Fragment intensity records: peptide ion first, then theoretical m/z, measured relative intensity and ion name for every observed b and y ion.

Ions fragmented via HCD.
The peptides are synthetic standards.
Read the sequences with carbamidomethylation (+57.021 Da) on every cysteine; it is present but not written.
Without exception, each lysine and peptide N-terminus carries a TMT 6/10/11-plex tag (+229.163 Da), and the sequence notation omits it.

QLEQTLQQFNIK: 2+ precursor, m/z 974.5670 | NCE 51
358.229/100[b1]  376.276/17[y1]
471.313/28[b2]  489.360/4[y2]
600.355/34[b3]  603.403/2[y3]
728.414/17[b4]  829.462/7[b5]
942.546/2[b6]

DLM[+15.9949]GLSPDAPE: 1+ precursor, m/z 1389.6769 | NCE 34
245.113/58[y2]  316.150/13[y3]
345.197/100[b1]  458.281/79[b2]
528.230/25[y5]  605.317/34[b3]
615.262/8[y6]  662.338/47[b4]
775.422/75[b5]  862.454/91[b6]
1074.534/66[b8]  1145.571/28[b9]

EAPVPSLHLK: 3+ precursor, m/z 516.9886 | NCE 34
313.713/70[y3++]  359.213/8[b1]
370.255/9[y4++]  376.276/77[y1]
413.771/3[y5++]  430.250/38[b2]
462.297/39[y6++]  489.360/100[y2]
527.303/9[b3]  530.803/21[b8++]
587.345/6[b9++]  626.371/87[b4]
739.503/5[y4]  810.456/35[b6]
826.535/10[y5]  923.540/47[b7]

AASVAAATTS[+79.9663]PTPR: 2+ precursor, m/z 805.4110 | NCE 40
175.119/100[y1]  272.172/71[y2]
301.207/61[b1]  372.244/37[b2]
459.276/60[b3]  470.272/66[y4]
558.345/42[b4]  629.382/60[b5]
771.456/47[b7]  872.504/20[b8]
973.552/6[b9]

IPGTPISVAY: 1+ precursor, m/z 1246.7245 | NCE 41
182.081/4[y1]  253.118/6[y2]
343.254/100[b1]  440.307/6[b2]
497.328/20[b3]  598.376/14[b4]
808.513/2[b6]  895.545/2[b7]

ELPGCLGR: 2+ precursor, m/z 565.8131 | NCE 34
175.119/35[y1]  232.140/6[y2]
345.224/4[y3]  359.213/83[b1]
472.297/93[b2]  562.277/3[y5]
569.350/3[b3]  626.371/26[b4]
659.329/100[y6]  772.413/70[y7]
786.402/63[b5]  899.486/24[b6]
956.507/29[b7]

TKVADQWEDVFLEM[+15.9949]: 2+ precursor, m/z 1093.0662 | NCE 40
166.053/13[y1]  295.096/5[y2]
331.218/3[b1]  408.180/1[y3]
644.377/11[b7++]  688.476/10[b2]
708.898/15[b8++]  766.411/100[b9++]
787.544/5[b3]  815.946/6[b10++]
858.581/4[b4]  973.608/17[b5]
1101.667/6[b6]  1287.746/1[b7]
1531.816/2[b9]

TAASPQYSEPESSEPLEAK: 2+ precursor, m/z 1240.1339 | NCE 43
331.218/54[b1]  376.276/47[y1]
402.255/91[b2]  447.313/54[y2]
473.292/100[b3]  560.324/76[b4]
576.355/25[y3]  657.377/2[b5]
689.440/4[y4]  785.435/20[b6]
786.492/51[y5]  915.535/3[y6]
948.499/7[b7]  1002.567/3[y7]
1035.531/6[b8]  1089.599/5[y8]
1164.573/6[b9]  1218.641/1[y9]
1315.694/7[y10]

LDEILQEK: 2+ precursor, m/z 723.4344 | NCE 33
343.254/52[b1]  376.276/83[y1]
458.281/100[b2]  505.318/39[y2]
587.324/62[b3]  633.377/48[y3]
700.408/64[b4]  746.461/62[y4]
813.492/38[b5]  859.545/25[y5]
941.551/18[b6]  988.588/41[y6]
1070.593/22[b7]  1103.615/25[y7]

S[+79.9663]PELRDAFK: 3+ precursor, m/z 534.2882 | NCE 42
262.176/2[y2++]  376.276/50[y1]
397.169/31[b1]  433.258/9[y5++]
446.728/4[b5++]  489.800/100[y6++]
504.242/2[b6++]  523.344/36[y2]
554.322/4[y7++]  594.381/33[y3]
602.848/49[y8++]  613.294/2[b8++]
623.264/16[b3]  709.408/27[y4]
736.348/3[b4]